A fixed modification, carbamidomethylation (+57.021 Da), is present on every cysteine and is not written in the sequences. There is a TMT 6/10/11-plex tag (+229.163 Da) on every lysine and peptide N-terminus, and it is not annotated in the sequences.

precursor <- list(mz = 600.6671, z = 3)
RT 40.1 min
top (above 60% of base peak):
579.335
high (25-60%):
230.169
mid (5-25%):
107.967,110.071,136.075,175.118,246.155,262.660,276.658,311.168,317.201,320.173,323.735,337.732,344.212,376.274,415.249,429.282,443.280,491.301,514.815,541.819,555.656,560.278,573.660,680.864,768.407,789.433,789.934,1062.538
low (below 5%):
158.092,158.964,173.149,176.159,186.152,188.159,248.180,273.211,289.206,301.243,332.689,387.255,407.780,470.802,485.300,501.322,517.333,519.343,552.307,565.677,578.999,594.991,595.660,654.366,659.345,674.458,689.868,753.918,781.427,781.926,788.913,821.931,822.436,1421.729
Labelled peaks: imm(Y) at 136.08; tag ion at 230.17; y2++ at 246.16; a1 at 289.21; b1 at 317.20; b2++ at 337.73; y1 at 376.27; b4++ at 443.28; y2 at 491.30; p-CH4SO+++ at 579.34; p-NH3+++ at 594.99; y3 at 654.37; b2 at 674.46; y4 at 768.41; y7-CH4SO at 1062.54
Peptide: SKPNM[Oxidation]NYDK - high
PTMs: oxidation on M5
Precursor error: -3.4 ppm
Intensity explained: 47%
Bonds covered: 7 of 8
Stretches of unproven order: P3-N4

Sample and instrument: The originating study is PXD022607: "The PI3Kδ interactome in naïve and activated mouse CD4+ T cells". Sample source (organism): Mus musculus. Peptides were produced with trypsin as the protease. The measurements used Q Exactive Plus as the mass spectrometer and HCD for fragmentation.